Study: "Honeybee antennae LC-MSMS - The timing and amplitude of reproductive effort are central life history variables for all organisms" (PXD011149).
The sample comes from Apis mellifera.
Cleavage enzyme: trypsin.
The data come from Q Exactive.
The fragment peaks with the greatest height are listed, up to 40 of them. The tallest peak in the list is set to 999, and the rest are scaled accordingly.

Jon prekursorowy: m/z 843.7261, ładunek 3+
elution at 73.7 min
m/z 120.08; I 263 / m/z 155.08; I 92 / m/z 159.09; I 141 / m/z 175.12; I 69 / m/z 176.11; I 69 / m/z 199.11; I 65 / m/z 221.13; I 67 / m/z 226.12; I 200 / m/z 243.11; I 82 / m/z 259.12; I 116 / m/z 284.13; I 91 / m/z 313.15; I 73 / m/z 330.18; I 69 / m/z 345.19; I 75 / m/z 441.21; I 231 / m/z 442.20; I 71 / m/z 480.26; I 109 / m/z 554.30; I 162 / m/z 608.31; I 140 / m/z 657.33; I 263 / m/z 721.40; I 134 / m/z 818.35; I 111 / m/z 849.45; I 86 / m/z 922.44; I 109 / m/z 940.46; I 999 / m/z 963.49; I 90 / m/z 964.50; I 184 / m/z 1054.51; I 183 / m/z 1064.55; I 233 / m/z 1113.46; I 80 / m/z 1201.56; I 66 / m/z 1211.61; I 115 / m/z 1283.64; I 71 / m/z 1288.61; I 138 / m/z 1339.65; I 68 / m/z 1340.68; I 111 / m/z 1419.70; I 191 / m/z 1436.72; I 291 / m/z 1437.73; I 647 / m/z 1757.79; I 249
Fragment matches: 657.33 [y6], 940.46 [y8 +PW], 1054.51 [y9 +N], 1201.56 [y10 +F], 1288.61 [y11 +S], 1757.79 [y15], 922.44 [y8-H2O], 284.13 [int(PEG)], 313.15 [int(PTN)], 441.21 [int(PTNQ)], 554.30 [int(PTNQI)], 120.08 [Imm-F], 159.09 [Imm-W]
Likeliest peptide: MSPTNQIPEGWSFNPWSQTGHK
Match confidence: 0.90
Chemical formula: C113H161N31O34S; Precursor mass error: +0.9 ppm; Bond coverage: 6 of 21; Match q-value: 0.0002; Observed mass: 2528.156 Da; Order taken from the database: M1-I7, P8-W11, P15-W16, S17-K22